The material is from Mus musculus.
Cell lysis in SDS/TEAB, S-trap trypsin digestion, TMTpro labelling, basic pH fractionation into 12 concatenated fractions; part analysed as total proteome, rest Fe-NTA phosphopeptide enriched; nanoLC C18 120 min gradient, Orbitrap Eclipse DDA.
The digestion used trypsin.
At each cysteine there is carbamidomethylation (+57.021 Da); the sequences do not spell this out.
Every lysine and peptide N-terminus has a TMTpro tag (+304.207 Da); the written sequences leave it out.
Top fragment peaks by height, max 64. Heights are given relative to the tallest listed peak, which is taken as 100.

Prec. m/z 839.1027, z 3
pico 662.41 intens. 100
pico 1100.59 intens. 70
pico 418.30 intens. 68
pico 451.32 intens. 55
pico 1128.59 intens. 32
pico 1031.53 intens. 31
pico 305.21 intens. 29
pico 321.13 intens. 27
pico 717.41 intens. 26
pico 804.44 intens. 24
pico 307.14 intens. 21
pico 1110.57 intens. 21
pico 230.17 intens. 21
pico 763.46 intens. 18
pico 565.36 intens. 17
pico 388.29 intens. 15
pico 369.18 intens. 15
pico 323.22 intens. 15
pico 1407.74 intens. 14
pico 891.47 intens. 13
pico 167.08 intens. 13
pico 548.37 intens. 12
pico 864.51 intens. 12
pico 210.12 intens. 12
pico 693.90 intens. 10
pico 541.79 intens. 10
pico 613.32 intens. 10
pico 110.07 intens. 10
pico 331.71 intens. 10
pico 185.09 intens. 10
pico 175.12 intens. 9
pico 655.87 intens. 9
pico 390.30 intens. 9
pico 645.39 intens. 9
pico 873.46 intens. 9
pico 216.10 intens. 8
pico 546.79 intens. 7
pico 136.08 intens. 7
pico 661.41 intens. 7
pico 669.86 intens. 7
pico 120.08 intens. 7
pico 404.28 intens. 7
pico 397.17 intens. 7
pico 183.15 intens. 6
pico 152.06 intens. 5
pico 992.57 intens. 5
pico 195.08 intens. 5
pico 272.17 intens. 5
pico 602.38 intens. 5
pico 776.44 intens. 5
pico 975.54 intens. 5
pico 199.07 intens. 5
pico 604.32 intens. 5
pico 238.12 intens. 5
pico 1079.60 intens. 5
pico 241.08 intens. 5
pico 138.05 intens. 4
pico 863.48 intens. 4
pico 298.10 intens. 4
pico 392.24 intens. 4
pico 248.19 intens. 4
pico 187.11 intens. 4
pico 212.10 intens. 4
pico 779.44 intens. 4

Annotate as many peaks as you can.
[(451.32, "y1"), (565.36, "y2"), (662.41, "y3"), (331.71, "y3++"), (763.46, "y4"), (864.51, "y5"), (992.57, "y6"), (1079.60, "y7"), (693.90, "y10++"), (418.30, "b1"), (602.38, "b3"), (717.41, "b4"), (804.44, "b5"), (891.47, "b6"), (645.39, "y3-NH3"), (975.54, "y6-NH3"), (873.46, "b6-H2O"), (1031.53, "b8-H3PO4"), (1128.59, "b9-H3PO4"), (390.30, "a1"), (776.44, "a5"), (863.48, "a6"), (167.08, "int PS-H2O"), (185.09, "int PS"), (212.10, "int PN"), (216.10, "int SQ"), (305.21, "cleaved tag")]

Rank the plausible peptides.
LPSDSSAS[Phospho]PPLSQTTPNK
Chance of being right: 0.99
Not ruled out: none

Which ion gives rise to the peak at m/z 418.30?
m/z 418.30 represents b1, namely the first residue (L), charge 1+.